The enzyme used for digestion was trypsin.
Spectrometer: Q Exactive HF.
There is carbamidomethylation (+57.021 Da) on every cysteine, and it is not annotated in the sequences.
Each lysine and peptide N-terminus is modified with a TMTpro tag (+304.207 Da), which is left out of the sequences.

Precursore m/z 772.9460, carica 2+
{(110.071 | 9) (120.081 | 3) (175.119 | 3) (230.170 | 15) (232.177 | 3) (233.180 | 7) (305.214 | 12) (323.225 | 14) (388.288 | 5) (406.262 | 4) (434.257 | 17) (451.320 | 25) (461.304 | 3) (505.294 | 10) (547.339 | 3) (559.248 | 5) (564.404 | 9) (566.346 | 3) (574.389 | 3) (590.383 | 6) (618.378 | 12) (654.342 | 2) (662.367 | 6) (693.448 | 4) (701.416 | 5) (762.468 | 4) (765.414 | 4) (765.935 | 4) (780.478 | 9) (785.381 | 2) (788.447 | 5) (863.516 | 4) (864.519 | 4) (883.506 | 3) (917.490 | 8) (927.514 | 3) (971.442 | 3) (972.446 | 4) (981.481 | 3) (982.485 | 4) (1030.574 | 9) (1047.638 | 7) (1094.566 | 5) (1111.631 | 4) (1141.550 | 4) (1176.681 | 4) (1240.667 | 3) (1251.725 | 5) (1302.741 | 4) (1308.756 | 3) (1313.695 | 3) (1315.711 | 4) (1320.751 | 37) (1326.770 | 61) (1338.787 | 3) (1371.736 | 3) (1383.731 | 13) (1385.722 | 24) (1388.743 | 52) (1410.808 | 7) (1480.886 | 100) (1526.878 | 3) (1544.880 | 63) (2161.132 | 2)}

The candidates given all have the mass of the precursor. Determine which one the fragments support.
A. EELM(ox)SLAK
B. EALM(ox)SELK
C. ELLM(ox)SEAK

B fits best. Matching the b and y ions to the spectrum gives 4 for A, 12 for B and 5 for C.

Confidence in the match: 99%
Fragment matches: tag ion 305.214; a1 406.262; b1 434.257; y1 451.320; b2 505.294; y2 564.404; a3 590.383; b3 618.378; y3 693.448; b4-CH4SO 701.416; y4-H2O 762.468; b4 765.414; y4 780.478; b5-CH4SO 788.447; y5-CH4SO 863.516; y5-CH4SO isotope 864.519; b6-CH4SO 917.490; y5 927.514; b6 981.481; b6 isotope 982.485; b7-CH4SO 1030.574; y7-CH4SO 1047.638; b7 1094.566; y7 1111.631; prec 1544.880